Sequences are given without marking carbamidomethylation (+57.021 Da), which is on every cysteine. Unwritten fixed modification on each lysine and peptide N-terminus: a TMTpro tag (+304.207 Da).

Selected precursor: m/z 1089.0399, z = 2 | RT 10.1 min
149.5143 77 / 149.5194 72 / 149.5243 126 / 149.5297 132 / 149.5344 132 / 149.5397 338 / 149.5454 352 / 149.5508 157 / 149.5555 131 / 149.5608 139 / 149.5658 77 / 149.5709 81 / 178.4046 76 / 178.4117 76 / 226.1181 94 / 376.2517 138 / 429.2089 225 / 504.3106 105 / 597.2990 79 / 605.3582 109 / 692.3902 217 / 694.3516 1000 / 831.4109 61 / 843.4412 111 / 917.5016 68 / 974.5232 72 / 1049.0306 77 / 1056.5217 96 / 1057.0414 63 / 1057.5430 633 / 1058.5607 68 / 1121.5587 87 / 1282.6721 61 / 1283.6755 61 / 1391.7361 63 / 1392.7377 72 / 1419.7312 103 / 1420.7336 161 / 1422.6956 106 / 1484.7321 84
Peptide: AQTSPQGM[Oxidation]PQHPPAPQGQ
How sure: near certain, 99%
Lower-ranked matches: n/a
Modifications: oxidation on M8
Molecular formula: C86[13C]7H146N26[15N]2O30S
Bonds covered: 11 of 17
Protein's organism: Homo sapiens
Precursor neutral mass: 2176.065 Da
Residues whose order the peaks leave open: P5-Q6, P9-Q10, P13-A14, P15-Q18
Annotation:
b1 376.25
y4 429.21
b2 504.31
y6 597.30
b3 605.36
b4 692.39
y7 694.35
y8 831.41
b6 917.50
b7 974.52
y10 1056.52
prec-CH4SO^2 1057.04
b8 1121.56
b10-CH4SO 1282.67
b10-CH4SO iso1 1283.68
b11-CH4SO 1419.73
b11-CH4SO iso1 1420.73

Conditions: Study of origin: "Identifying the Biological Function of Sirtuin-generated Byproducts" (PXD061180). This sample is of Homo sapiens origin. Experimental condition: strain: HCT116; material: cell lysate; extract: soluble fraction after 48-58 °C heat gradient; multiplexed treatments: water control, O-acetyl-ADP-ribose, ADP-ribose, nicotinamide, NAD, AMP (1 mM each). The protease used was trypsin. The fragmentation method was HCD, and the measurements were made on Orbitrap Fusion Lumos.